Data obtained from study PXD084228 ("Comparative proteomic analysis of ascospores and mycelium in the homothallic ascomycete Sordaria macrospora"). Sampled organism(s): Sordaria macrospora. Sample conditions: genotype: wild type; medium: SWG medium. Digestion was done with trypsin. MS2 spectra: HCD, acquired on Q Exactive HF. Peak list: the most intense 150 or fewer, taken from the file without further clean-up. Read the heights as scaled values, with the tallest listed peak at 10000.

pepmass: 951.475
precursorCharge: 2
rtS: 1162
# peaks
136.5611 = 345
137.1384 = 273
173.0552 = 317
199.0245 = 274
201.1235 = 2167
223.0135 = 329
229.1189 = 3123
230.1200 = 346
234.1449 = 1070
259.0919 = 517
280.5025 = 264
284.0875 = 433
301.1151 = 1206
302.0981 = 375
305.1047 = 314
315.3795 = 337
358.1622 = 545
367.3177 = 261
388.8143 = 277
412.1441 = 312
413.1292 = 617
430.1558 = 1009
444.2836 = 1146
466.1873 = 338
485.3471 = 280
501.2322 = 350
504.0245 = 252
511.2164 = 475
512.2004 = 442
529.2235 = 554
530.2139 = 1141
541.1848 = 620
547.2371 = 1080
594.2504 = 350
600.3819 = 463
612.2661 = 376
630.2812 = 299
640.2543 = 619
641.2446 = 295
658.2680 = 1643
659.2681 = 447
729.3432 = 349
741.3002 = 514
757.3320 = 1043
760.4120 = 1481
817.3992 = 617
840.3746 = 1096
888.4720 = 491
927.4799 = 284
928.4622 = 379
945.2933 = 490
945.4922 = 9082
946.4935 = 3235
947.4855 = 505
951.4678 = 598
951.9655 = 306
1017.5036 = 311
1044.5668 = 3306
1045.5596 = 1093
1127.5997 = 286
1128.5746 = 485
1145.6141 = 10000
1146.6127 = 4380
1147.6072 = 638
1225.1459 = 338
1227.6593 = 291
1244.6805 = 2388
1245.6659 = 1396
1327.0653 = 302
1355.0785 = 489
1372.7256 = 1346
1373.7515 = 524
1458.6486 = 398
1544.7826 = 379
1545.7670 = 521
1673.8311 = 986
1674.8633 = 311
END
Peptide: VEEGDQVTVGQC[+57.0215]RPLSK, 99%
PTMs: carbamidomethylation on C12
Taxon: Sordaria macrospora
Precursor neutral mass: 1900.935 Da
Identified fragments: 173.06 = internal GD, 201.12 = a2, 229.12 = b2, 230.12 = b2 M+1, 234.14 = y2, 259.09 = internal EE, 284.09 = internal EGD-H2O, 301.12 = internal GDQ, 302.10 = internal EGD, 358.16 = b3, 430.16 = internal EGDQ, 444.28 = y4, 512.20 = b5-H2O, 530.21 = b5, 600.38 = y5, 640.25 = b6-H2O, 641.24 = b6-NH3, 658.27 = b6, 659.27 = b6 M+1, 729.34 = a7, 757.33 = b7, 760.41 = y6, 840.37 = b8-H2O, 888.47 = y7, 927.48 = y8-H2O, 928.46 = y8-NH3, 945.49 = y8, 946.49 = y8 M+1, 951.47 = parent(2+), 951.97 = parent(2+) M+1, 1044.57 = y9, 1127.60 = y10-H2O, 1128.57 = y10-NH3, 1145.61 = y10, 1146.61 = y10 M+1, 1147.61 = y10 M+2, 1227.66 = y11-NH3, 1244.68 = y11, 1372.73 = y12, 1458.65 = b13, 1544.78 = y14, 1673.83 = y15